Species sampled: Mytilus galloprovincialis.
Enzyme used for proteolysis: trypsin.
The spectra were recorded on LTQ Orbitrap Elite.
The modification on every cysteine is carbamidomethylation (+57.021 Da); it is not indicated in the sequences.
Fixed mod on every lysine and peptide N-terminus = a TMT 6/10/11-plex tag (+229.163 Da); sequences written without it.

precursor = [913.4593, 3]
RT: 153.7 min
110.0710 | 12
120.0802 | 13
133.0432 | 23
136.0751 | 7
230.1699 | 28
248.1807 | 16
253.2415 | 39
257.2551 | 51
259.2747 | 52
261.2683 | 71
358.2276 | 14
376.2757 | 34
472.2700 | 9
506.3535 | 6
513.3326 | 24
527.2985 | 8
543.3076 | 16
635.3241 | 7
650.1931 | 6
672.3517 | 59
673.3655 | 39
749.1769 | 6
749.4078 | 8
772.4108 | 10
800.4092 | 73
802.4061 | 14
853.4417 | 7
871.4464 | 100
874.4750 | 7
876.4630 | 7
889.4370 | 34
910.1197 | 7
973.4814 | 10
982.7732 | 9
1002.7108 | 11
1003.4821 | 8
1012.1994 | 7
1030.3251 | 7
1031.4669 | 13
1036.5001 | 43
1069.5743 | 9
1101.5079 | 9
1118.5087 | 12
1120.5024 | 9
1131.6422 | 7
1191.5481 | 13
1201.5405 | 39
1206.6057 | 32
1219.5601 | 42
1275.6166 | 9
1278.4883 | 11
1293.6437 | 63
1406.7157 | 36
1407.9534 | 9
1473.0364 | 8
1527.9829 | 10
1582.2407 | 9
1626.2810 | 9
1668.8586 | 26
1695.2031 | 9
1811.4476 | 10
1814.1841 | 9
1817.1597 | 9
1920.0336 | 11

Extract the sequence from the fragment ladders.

For the precursor at m/z 913.4593 in charge state 3+, the neutral mass is 2737.356 Da.

Starting from water plus a proton (19.018), the y series reads from the C-terminus:
y1 376.2757: +357.2579 = K(+229.16)
y2 513.3326: +137.0569 = H
y3 673.3655: +160.0329 = C(+57.02)
y4 802.4061: +129.0406 = E
y5 889.4370: +87.0309 = S
y6 1036.5001: +147.0631 = F
y8 1206.6057: +170.1056 = maybe A + V, or G + L/I; order not shown
y9 1293.6437: +87.0380 = S
y10 1406.7157: +113.0720 = L/I
Difference between MH+ and the last y ion: 1331.65 = a gap of unknown composition

b ladder as read from the N-terminus, with a proton (1.007) as the base:
b1 358.2276: +357.2203 = Q with the terminal +229.16
b2 472.2700: +114.0424 = N
b3 543.3076: +71.0376 = A
b4 672.3517: +129.0441 = E
b5 800.4092: +128.0575 = Q
b6 871.4464: +71.0372 = A
b7 1031.4669: +160.0205 = C(+57.02)
b8 1118.5087: +87.0418 = S
b9 1219.5601: +101.0514 = T

Across the two ladders, b 1219.5601 to the complement of y 1406.7157: 113.09 = L/I

Result: QNAEQACSTLLS{170.1056}FSECHK, incomplete where a mass is shown. Any L could be I.

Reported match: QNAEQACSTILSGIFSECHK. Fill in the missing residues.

GI weighs 170.106, for the gap of 170.1056.
Peptide mass: 2737.357 Da (calculated).

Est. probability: 99%
Peak annotations: 376.2757 [y1 +K]; 513.3326 [y2 +H]; 673.3655 [y3 +C]; 802.4061 [y4 +E]; 889.4370 [y5 +S]; 1036.5001 [y6 +F]; 1206.6057 [y8 +GI]; 1293.6437 [y9 +S]; 1406.7157 [y10 +L]; 358.2276 [b1 +Q]; 472.2700 [b2 +N]; 543.3076 [b3 +A]; 672.3517 [b4 +E]; 800.4092 [b5 +Q]; 871.4464 [b6 +A]; 1031.4669 [b7 +C]; 1118.5087 [b8 +S]; 1219.5601 [b9 +T]; 853.4417 [b6-H2O]; 1201.5405 [b9-H2O]; 772.4108 [a5]; 1003.4821 [a7]; 110.0710 [imm. H]; 120.0802 [imm. F]; 133.0432 [imm. C(cam)]; 230.1699 [whole tag]